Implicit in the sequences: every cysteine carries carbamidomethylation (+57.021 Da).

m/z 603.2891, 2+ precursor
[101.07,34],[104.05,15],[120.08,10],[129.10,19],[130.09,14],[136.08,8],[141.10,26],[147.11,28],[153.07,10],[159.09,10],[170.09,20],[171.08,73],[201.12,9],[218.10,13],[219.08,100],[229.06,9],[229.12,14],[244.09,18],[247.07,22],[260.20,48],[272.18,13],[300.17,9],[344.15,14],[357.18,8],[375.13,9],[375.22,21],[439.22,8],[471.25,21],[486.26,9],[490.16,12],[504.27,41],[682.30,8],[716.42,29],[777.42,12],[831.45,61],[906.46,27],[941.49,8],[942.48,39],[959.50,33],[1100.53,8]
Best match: N(deam)MQDLVEDLK
Certainty: 0.99
Lower-ranked matches: none
Mods: deamidation on N1
Molecular formula: C50H84N12O20S
Monoisotopic mass: 1204.5646 Da
Order not fixed by the main ion series: N1-M2, L5-V6
Peaks accounted for:
101.07: Q immonium
104.05: M immonium
129.10: y1-H2O
130.09: y1-NH3
147.11: y1
201.12: DL-CO internal
219.08: a2
229.06: b2-H2O
229.12: DL internal
244.09: QD internal
247.07: b2
260.20: y2
344.15: VED internal
357.18: QDL internal
375.13: b3
375.22: y3
471.25: y8-H2O++
486.26: y4-H2O
490.16: b4
504.27: y4
716.42: y6
831.45: y7
941.49: y8-H2O
942.48: y8-NH3
959.50: y8

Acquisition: Organism(s): Homo sapiens. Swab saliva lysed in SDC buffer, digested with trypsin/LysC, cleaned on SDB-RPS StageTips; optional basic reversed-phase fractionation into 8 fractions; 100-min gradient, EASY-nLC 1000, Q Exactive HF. The sample: material: saliva; clinical group: healthy; fraction: 4. The enzyme used for digestion was trypsin. Fragmentation used: HCD.